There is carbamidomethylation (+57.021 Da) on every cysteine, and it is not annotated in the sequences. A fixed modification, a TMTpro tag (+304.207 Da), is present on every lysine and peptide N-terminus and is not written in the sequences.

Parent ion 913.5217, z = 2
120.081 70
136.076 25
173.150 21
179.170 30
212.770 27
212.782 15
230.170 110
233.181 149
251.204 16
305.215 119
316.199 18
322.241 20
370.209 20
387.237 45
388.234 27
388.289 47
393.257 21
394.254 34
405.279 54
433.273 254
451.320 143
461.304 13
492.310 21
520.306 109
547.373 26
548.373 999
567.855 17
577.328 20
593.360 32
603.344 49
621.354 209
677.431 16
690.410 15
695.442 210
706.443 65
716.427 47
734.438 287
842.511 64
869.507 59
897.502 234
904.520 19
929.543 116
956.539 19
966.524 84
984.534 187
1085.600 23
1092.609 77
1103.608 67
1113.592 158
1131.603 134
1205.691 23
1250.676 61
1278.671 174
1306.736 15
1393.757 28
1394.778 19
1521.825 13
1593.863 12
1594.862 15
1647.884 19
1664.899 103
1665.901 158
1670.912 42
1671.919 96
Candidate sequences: {"QSTLYSFFPK": 0.99}
Monoisotopic mass: 1825.0271 Da
Share of listed intensity explained: 77%
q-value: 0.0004
Protein's organism: Homo sapiens
Measured neutral mass: 1825.029 Da
Residues whose order the peaks leave open: none
Fragment assignments:
451.320,y1
548.373,y2
695.442,y3
842.511,y4
929.543,y5
1092.609,y6
1205.691,y7
603.344,y7^2
1306.736,y8
433.273,b1
520.306,b2
621.354,b3
734.438,b4
897.502,b5
984.534,b6
1131.603,b7
1278.671,b8
677.431,y3-H2O
716.427,b4-H2O
966.524,b6-H2O
1113.592,b7-H2O
405.279,a1
492.310,a2
593.360,a3
706.443,a4
869.507,a5
956.539,a6
1103.608,a7
1250.676,a8
904.520,precursor-H2O^2
120.081,immonium F
136.076,immonium Y
305.215,cleaved tag

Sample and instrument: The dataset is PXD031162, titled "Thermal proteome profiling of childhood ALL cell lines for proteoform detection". The sample was taken from Homo sapiens. Recorded for this sample: material: cells; health: childhood B cell precursor acute lymphoblastic leukemia; extract: soluble protein after heat treatment; fraction: 56. Proteolysis was carried out with trypsin. MS2 spectra: HCD, acquired on Q Exactive HF.